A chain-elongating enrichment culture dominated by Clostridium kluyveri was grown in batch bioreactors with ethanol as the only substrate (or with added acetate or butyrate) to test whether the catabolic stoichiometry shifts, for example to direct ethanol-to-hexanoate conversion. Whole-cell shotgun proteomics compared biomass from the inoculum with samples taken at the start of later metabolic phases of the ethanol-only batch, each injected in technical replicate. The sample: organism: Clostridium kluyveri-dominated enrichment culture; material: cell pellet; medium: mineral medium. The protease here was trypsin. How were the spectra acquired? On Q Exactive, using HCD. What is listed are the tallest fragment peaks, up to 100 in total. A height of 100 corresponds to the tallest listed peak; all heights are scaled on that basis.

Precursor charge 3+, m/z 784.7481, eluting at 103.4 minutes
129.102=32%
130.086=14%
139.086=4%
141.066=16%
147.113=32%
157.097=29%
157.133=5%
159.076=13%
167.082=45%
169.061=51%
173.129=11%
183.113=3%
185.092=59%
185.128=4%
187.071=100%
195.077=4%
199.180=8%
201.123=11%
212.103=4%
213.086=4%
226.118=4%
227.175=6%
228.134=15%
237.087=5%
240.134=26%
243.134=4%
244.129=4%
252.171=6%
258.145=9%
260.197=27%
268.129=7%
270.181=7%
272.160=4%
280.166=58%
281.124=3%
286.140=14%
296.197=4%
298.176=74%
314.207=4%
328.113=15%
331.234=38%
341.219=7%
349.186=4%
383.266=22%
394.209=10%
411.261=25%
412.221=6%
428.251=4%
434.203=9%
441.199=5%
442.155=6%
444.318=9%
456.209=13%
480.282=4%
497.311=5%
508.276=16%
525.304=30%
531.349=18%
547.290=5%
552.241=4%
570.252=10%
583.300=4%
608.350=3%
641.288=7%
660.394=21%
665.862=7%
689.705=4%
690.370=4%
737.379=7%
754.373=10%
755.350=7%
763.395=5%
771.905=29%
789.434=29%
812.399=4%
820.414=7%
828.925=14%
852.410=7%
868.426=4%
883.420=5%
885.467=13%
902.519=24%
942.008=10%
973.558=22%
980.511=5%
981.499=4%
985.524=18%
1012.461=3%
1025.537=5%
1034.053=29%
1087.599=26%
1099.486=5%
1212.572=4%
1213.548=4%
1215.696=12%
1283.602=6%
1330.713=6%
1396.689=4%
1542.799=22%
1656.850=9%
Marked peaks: [(147.113, "y_1"), (260.197, "y_2"), (331.234, "y_3"), (444.318, "y_4"), (531.349, "y_5"), (660.394, "y_6"), (789.434, "y_7"), (902.519, "y_8"), (973.558, "y_9"), (1087.599, "y_10"), (1215.696, "y_11"), (608.350, "y_11²⁺"), (1330.713, "y_12"), (665.862, "y_12²⁺"), (1542.799, "y_14"), (771.905, "y_14²⁺"), (1656.850, "y_15"), (828.925, "y_15²⁺"), (885.467, "y_16²⁺"), (942.008, "y_17²⁺"), (985.524, "y_18²⁺"), (1034.053, "y_19²⁺"), (689.705, "y_19³⁺"), (187.071, "b_2"), (286.140, "b_3"), (129.102, "y_1-H2O"), (130.086, "y_1-NH3"), (314.207, "y_3-NH3"), (763.395, "y_14-NH3²⁺"), (820.414, "y_15-NH3²⁺"), (1025.537, "y_19-NH3²⁺"), (169.061, "b_2-H2O"), (268.129, "b_3-H2O"), (159.076, "a_2"), (258.145, "a_3"), (157.097, "internal GV"), (157.133, "internal AL-CO"), (167.082, "internal PS-H2O"), (173.129, "internal SI-CO"), (183.113, "internal SI-H2O"), (185.092, "internal PS"), (185.128, "internal AL"), (199.180, "internal II-CO"), (201.123, "internal SI"), (212.103, "internal NP"), (213.086, "internal PD"), (227.175, "internal II"), (228.134, "internal IN"), (243.134, "internal LE"), (244.129, "internal DK"), (272.160, "internal SIA"), (280.166, "internal PSI-H2O"), (298.176, "internal PSI"), (328.113, "internal PDD"), (341.219, "internal IIN"), (411.261, "internal PSII"), (428.251, "internal SIIN"), (442.155, "internal NPDD"), (456.209, "internal PDDK"), (525.304, "internal PSIIN"), (570.252, "internal PDDKN"), (641.288, "internal PDDKNA")]
Possible identities:
#1 EGVPSIINPDDKNALEESIALK, probability 0.99
Calculated monoisotopic mass: 2351.2220 Da